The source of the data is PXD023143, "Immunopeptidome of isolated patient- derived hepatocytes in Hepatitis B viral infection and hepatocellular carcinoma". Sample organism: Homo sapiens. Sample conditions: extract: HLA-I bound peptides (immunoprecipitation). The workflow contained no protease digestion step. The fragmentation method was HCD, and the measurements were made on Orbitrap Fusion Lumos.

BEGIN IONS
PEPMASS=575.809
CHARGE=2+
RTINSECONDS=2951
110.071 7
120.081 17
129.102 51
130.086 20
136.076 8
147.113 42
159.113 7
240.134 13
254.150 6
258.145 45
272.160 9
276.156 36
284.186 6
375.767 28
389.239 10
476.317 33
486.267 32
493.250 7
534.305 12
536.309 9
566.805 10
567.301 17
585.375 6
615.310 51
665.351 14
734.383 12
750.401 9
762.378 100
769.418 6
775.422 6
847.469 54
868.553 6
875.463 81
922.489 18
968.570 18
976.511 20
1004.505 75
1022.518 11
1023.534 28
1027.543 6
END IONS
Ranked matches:
1. RITDEFIEK, probability 0.99
Modifications: none | Molecular formula: C51H83N13O17 | Share of listed intensity explained: 74% | Cleavages seen: 5 of 8 | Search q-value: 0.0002 | Protein: LIX1-like protein (LIX1L, Q8IVB5) | Residues: 181-189 | Protein's organism: Homo sapiens | Neutral mass: 1149.603 Da
Identified fragments: {"147.113": "y1", "276.156": "y2", "389.239": "y3", "536.309": "y4", "665.351": "y5", "486.267": "b4", "615.310": "b5", "762.378": "b6", "875.463": "b7", "1004.505": "b8", "129.102": "y1-H2O", "130.086": "y1-NH3", "258.145": "y2-H2O", "734.383": "a6", "847.469": "a7", "976.511": "a8", "566.805": "parent-H2O++", "567.301": "parent-NH3++", "120.081": "F immonium"}